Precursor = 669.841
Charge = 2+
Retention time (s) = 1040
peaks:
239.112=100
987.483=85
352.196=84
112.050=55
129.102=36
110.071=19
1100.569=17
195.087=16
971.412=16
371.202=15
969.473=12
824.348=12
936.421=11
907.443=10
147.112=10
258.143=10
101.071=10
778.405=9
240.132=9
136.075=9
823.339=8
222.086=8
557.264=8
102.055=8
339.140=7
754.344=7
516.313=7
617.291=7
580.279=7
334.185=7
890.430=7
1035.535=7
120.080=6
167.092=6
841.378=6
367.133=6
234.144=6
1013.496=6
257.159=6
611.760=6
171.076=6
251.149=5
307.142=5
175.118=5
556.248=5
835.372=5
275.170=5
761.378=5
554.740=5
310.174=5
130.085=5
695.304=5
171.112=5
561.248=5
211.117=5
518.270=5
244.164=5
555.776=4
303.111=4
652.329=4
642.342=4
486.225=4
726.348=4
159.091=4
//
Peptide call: THLPGYIADHSK
ID confidence: almost certain, 99%
Chemical formula: C60H91N17O18 | Theoretical neutral mass: 1337.6728 Da | Explained intensity: 55% | Bonds covered: 8 of 11 | Protein match: Peroxiredoxin-5 (LOC116306146, A0A6P8J1R1)
Fragment annotation:
imm H 110.07
y1-H2O 129.10
y1-NH3 130.09
imm Y 136.08
y1 147.11
a2 211.12
y2 234.14
b2 239.11
int HL 251.15
b3-H2O 334.19
b3 352.20
y3 371.20
y4 486.23
y5 557.26
int PGYIAD 617.29
y8 890.43
y9-H2O 969.47
y9 987.48
y10 1100.57

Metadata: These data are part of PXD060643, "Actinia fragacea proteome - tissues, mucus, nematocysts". The sample originates from Actinia fragacea. Conditions of this sample: extract: SDT buffer protein extract, trypsin digest. Enzymatic digestion was performed using trypsin. Mass spectrometer: Q Exactive HF. Fragmentation method: HCD.